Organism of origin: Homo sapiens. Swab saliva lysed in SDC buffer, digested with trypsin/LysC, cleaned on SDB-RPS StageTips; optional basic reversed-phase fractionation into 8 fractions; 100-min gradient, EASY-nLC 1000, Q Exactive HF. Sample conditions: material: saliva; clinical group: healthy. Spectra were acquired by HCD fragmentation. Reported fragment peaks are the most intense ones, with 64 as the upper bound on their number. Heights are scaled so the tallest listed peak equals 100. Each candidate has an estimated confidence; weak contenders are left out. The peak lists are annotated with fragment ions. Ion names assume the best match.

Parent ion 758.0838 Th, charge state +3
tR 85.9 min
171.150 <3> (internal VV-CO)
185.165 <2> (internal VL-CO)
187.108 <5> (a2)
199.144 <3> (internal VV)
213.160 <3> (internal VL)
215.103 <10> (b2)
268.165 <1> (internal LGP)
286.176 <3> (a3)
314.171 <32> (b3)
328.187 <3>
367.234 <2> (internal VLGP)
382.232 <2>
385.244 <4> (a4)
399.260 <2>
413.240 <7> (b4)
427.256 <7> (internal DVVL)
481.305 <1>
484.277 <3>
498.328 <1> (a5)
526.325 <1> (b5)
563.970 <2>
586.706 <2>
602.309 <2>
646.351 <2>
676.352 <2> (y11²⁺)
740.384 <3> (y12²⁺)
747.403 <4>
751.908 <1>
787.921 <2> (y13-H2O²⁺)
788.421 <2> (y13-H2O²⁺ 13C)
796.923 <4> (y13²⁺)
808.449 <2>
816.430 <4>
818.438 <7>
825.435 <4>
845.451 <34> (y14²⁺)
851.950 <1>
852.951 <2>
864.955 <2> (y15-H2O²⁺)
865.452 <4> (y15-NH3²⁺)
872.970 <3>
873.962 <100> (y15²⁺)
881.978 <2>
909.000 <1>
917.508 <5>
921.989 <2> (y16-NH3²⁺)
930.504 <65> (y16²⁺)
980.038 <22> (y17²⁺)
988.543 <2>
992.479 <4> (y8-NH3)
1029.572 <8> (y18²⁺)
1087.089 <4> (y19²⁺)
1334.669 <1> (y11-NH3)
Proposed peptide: VDVVLGPIQLQTPPRREEEP, 0.90
Precursor mass error: +3.2 ppm
Explained intensity: 85%
Protein match: Scavenger receptor cysteine-rich domain-containing protein DMBT1 (DMBT1, Q9UGM3)
Position in protein: 2393-2412
Measured neutral mass: 2271.230 Da